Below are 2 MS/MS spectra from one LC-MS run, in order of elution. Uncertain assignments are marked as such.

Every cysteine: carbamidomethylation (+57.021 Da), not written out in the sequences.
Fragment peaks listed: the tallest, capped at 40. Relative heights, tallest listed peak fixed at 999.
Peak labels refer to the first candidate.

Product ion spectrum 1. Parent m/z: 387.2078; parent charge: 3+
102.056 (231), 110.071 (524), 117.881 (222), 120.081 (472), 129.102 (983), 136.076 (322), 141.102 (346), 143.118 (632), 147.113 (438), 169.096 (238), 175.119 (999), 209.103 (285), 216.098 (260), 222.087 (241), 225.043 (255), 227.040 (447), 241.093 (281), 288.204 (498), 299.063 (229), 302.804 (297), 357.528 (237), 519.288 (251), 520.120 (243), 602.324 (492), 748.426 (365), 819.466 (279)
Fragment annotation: no ion series assigned
First choice: not identified

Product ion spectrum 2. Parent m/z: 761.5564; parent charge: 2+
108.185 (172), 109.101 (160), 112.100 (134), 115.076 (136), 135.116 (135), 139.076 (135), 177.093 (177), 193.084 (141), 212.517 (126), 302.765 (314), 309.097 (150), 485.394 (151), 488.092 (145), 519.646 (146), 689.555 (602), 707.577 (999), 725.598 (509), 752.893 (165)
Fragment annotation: no ion series assigned
First choice: no peptide assigned

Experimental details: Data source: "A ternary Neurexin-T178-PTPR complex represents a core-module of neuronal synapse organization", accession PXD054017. Species in the dataset: Mus musculus and Rattus norvegicus. Conditions of this sample: genotype: T178B knockdown (shRNA); treatment: affinity purification with anti-PTPRS; method: Q Exactive HF-X, HCD top25. The protein sample was treated with trypsin for digestion.